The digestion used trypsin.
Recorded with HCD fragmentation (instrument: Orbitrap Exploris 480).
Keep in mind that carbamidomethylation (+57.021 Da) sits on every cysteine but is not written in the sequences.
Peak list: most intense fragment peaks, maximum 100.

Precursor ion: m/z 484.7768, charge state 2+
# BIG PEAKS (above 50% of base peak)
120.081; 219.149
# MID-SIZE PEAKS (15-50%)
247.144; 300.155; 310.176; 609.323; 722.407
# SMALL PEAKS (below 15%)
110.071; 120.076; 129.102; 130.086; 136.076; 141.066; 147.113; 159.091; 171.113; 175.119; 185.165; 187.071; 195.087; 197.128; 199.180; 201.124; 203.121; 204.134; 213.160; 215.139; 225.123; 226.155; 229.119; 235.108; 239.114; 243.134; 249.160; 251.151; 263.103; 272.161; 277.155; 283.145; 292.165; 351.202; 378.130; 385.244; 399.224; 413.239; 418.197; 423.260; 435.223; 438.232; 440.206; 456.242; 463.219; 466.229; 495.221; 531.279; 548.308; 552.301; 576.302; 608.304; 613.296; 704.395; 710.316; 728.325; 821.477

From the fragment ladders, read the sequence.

The neutral mass is 967.539 Da for the 2+ precursor at m/z 484.7768.

The y ladder begins at 19.018 (water plus a proton) and is read from the C-terminus:
y1 147.113: +128.095 = K
y2 310.176: +163.063 = Y
y3 423.260: +113.084 = L/I
y4 552.301: +129.041 = E
y5 609.323: +57.022 = G
y6 722.407: +113.084 = L/I
y7 821.477: +99.070 = V
Step from the last y ion to MH+: 147.07 = F

Answer: the peptide is FVIGELYK, with calculated mass 967.538 Da. The masses do not tell L from I, so that choice is not read from the ladders.

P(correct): 99%
Fragment ions:
* 120.081 = F immonium
* 129.102 = y1-H2O
* 130.086 = y1-NH3
* 136.076 = Y immonium
* 147.113 = y1
* 171.113 = internal IG
* 185.165 = internal VI-CO
* 187.071 = internal GE
* 213.160 = internal VI
* 215.139 = internal EL-CO
* 219.149 = a2
* 225.123 = internal EL-H2O
* 243.134 = internal EL
* 247.144 = b2
* 249.160 = internal LY-CO
* 277.155 = internal LY
* 292.165 = y2-H2O
* 300.155 = internal IGE
* 310.176 = y2
* 399.224 = internal VIGE
* 413.239 = internal IGEL
* 423.260 = y3
* 463.219 = internal GELY
* 552.301 = y4
* 609.323 = y5
* 704.395 = y6-H2O
* 722.407 = y6
* 821.477 = y7